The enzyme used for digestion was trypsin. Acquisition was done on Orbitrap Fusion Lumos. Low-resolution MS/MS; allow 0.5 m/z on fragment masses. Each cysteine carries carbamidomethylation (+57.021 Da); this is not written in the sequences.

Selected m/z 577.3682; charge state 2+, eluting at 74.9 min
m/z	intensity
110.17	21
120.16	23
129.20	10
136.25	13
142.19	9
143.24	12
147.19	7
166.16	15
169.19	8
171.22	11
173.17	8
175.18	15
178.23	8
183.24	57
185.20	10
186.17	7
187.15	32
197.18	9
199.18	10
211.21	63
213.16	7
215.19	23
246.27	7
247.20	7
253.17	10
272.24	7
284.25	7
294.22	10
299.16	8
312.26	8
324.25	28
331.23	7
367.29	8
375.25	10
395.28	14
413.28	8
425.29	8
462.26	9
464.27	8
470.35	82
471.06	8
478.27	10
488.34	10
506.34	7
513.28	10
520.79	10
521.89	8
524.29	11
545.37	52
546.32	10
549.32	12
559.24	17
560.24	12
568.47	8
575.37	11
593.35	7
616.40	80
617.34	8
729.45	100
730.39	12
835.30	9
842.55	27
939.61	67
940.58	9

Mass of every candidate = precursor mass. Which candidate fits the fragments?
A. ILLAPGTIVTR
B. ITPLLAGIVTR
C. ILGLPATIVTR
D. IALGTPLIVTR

Option B.

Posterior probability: 99%
Assigned peaks: 175.18 -> y1; 187.15 -> a2; 197.18 -> b2-H2O; 215.19 -> b2; 284.25 -> a3; 294.22 -> b3-H2O; 312.26 -> b3; 375.25 -> y3; 425.29 -> b4; 470.35 -> y9^2+ or y4-H2O; 488.34 -> y4; 520.79 -> y10^2+; 545.37 -> y5; 546.32 -> y5 13C; 568.47 -> prec-H2O^2+; 616.40 -> y6; 617.34 -> y6 13C; 729.45 -> y7; 730.39 -> y7 13C; 842.55 -> y8; 939.61 -> y9; 940.58 -> y9 13C